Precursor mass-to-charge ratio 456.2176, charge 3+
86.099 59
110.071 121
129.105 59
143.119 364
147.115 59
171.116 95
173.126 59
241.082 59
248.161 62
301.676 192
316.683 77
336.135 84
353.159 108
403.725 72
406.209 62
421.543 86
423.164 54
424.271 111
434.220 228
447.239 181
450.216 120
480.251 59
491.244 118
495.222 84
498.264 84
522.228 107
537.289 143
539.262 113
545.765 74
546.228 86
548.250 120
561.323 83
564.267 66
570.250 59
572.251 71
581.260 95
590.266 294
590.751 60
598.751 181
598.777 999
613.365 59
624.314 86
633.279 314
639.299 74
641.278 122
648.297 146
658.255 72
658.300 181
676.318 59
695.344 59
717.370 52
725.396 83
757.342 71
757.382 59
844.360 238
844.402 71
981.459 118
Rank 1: AVTNHSVYC[Carbamidomethyl]STK
How sure: 99%
Elemental formula: C57H91N17O20S
Calculated mass: 1365.6347 Da
Explained intensity: 44%
Cleavages seen: 10 of 11
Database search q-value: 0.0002
Protein: L-xylulose reductase (DCXR, Q7Z4W1)
Assignments:
147.115: y1
248.161: y2
495.222: y4
658.300: y5
757.342: y6
844.402: y7
981.459: y8
548.250: y9^2
598.777: y10^2
648.297: y11^2
171.116: b2
590.266: y10-17^2
639.299: y11-18^2
143.119: a2
450.216: p-18^3
353.159: int. TNH
110.071: imm H

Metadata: The sample was obtained from Homo sapiens. Conditions of this sample: material: induced pluripotent stem cells; strain: 32R1-P32. Proteolysis: trypsin. The experiment used TripleTOF 5600 as its mass spectrometer.